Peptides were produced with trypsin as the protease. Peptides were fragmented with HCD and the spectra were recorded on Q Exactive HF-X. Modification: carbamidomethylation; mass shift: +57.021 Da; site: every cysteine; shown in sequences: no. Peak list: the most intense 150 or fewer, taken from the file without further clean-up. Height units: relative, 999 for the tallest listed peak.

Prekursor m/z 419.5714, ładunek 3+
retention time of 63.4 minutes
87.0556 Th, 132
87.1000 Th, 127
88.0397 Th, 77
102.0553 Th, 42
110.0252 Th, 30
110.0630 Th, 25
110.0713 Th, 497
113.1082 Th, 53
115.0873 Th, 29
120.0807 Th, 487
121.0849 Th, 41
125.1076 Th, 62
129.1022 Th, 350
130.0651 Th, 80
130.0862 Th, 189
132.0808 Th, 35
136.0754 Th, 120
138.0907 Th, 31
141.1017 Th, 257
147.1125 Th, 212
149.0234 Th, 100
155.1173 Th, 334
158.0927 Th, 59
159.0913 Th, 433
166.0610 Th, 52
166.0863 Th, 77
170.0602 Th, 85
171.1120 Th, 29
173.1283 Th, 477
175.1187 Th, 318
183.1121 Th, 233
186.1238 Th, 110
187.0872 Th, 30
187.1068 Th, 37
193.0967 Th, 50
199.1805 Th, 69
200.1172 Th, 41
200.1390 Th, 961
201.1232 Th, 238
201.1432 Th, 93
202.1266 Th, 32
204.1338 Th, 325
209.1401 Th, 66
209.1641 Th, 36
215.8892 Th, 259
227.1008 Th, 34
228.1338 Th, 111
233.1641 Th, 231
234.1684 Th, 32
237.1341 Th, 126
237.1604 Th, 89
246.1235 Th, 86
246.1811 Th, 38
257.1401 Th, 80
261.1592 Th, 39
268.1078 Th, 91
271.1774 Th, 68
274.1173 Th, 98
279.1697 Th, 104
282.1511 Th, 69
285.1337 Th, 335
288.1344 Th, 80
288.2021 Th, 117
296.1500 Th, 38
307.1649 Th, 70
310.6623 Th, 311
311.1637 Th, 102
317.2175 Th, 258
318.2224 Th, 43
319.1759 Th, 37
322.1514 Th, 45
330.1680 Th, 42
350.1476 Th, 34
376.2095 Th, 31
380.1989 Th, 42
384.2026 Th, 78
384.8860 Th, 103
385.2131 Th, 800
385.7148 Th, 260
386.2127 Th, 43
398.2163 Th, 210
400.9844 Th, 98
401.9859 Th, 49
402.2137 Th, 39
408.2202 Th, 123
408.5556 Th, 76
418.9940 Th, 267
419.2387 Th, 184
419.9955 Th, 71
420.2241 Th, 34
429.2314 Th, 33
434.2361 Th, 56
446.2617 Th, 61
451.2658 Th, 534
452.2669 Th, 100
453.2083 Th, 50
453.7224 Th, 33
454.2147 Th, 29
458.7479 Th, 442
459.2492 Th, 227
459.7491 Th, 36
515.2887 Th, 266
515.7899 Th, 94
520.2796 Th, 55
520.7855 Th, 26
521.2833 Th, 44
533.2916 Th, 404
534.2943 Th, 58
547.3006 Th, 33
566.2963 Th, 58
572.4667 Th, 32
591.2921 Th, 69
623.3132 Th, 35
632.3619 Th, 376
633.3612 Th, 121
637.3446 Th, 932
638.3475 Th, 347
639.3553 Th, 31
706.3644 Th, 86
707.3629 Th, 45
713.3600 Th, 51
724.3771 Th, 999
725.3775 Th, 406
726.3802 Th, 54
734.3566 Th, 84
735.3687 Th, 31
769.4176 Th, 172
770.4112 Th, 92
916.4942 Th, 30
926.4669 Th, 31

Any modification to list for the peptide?
No modification to report.

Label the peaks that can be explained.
{"147.1125": "y1", "204.1338": "y2", "317.2175": "y3", "446.2617": "y4", "533.2916": "y5", "632.3619": "y6", "769.4176": "y7", "385.2131": "y7 2+", "916.4942": "y8", "458.7479": "y8 2+", "515.2887": "y9 2+", "228.1338": "b2", "129.1022": "y1-H2O", "130.0862": "y1-NH3", "186.1238": "y2-H2O", "187.1068": "y2-NH3", "429.2314": "y4-NH3", "376.2095": "y7-H2O 2+", "87.0556": "a1", "200.1390": "a2", "330.1680": "int(SEL)", "384.2026": "int(FHV)", "398.2163": "int(LFH)", "453.2083": "int(HVSE)", "102.0553": "E immonium", "110.0713": "H immonium", "120.0807": "F immonium", "121.0849": "F immonium isotope", "201.1432": "a2 isotope", "318.2224": "y3 isotope", "385.7148": "y7 2+ isotope", "386.2127": "y7 2+ 2nd isotope", "454.2147": "int(HVSE) isotope", "459.2492": "y8 2+ isotope", "459.7491": "y8 2+ 2nd isotope", "515.7899": "y9 2+ isotope", "534.2943": "y5 isotope", "633.3612": "y6 isotope"}

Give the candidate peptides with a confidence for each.
NILFHVSELGK - near certain, 99%

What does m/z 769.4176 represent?
The peak at m/z 769.4176 is the ion y7, which here means the last 7 residues (HVSELGK), charge 1+.

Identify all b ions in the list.
b2.

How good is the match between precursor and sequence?
The theoretical value, m/z 419.5714, yields a relative error of -0.1 ppm.

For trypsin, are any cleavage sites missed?
Zero.